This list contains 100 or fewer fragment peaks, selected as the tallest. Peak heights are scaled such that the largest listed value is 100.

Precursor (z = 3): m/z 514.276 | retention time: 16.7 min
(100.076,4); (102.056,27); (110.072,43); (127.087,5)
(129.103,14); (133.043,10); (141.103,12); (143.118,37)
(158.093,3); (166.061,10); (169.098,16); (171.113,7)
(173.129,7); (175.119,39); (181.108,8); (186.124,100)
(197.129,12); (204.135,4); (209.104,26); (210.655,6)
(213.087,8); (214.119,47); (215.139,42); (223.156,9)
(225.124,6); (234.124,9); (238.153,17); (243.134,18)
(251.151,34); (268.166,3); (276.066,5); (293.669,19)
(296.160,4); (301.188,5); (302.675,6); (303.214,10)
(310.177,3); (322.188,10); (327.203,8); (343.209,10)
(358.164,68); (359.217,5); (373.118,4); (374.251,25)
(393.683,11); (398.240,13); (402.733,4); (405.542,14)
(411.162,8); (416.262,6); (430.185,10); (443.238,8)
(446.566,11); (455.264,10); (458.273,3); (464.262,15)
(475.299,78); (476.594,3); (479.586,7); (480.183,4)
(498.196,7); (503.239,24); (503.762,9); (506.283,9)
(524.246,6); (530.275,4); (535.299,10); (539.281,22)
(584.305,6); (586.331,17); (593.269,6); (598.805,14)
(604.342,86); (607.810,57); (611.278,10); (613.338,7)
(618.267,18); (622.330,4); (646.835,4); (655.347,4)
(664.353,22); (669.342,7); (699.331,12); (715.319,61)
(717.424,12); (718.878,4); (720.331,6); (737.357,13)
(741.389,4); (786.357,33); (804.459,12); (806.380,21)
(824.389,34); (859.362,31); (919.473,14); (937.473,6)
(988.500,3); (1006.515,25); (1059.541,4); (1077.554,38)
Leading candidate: NVLHASDSLETAKR [secure]
Mods: none | Molecular formula: C64H109N21O23 | From protein: Nucleoside diphosphate kinase (LOC116296968, A0A6P8I8H1) | Protein positions: 116-129 | Residues the ladder does not order: N1-V2
Peaks accounted for:
186.124,a2
604.342,y5
475.299,y4
607.810,y11^2
214.119,b2
110.072,Imm-H
215.139,int. LE-CO
175.119,y1
1077.554,y10
824.389,b8
251.151,int. LH
102.056,Imm-E
209.104,int. HA
1006.515,y9
374.251,y3
539.281,y10^2
664.353,y12^2
806.380,b8-H2O
293.669,y5-H2O^2
243.134,int. LE
586.331,y5-H2O
238.153,y4^2
464.262,b4
405.542,y11^3
598.805,y11-H2O^2
737.357,b7
804.459,y7
717.424,y6
535.299,b5
322.188,int. LHA
303.214,y2
223.156,int. LH-CO
503.762,y9^2
181.108,int. HA-CO
327.203,b3
443.238,y12^3
411.162,int. HASD
720.331,b7-NH3
225.124,int. LE-H2O
302.675,y5^2
937.473,b9
301.188,int. TAK
359.217,y6^2
402.733,y7^2
530.275,y10-H2O^2
622.330,b6
1059.541,y10-H2O
655.347,y12-H2O^2
988.500,y9-H2O
158.093,y1-NH3
310.177,b3-NH3
458.273,y4-NH3

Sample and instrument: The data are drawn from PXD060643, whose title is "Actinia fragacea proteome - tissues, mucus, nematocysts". In terms of species, the sample is from Actinia fragacea. Conditions of this sample: extract: SDT buffer protein extract, trypsin digest. The digestion used trypsin. For these measurements the instrument was Q Exactive HF and fragmentation was done by HCD.